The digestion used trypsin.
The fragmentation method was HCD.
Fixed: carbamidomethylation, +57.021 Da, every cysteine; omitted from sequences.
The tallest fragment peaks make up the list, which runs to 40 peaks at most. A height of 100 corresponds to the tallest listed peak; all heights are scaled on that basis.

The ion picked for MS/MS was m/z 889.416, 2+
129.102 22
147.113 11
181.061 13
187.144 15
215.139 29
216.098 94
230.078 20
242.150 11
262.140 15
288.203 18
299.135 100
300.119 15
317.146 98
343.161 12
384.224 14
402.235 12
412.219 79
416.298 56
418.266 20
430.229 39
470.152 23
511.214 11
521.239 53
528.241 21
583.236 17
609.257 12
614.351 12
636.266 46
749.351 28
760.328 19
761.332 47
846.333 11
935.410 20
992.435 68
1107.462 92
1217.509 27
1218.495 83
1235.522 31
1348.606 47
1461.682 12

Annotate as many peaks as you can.
147.113,y1
262.140,y2
521.239,y4
636.266,y5
749.351,y6
935.410,y8
992.435,y9
1107.462,y10
1235.522,y11
1348.606,y12
1461.682,y13
216.098,b2
317.146,b3
430.229,b4
129.102,y1-18
1217.509,y11-18
1218.495,y11-17
609.257,y11-18(2+)
299.135,b3-18
300.119,b3-17
412.219,b4-18
402.235,a4
187.144,int. TL-28
215.139,int. TL
230.078,int. N(+0.98)GG
242.150,int. IQ

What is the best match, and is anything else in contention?
- SQTLIQN(+0.98)GGEIDCVDK: 99%

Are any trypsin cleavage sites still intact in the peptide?
None were missed.

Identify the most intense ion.
m/z 299.135 corresponds to b3-18, i.e. the first 3 residues (SQT), charge 1+ after loss of water.

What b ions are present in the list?
b2, b3 and b4.

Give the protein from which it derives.
Serine/threonine-protein phosphatase 6 regulatory ankyrin repeat subunit B (ANKRD44, Q8N8A2), residues 322 to 337.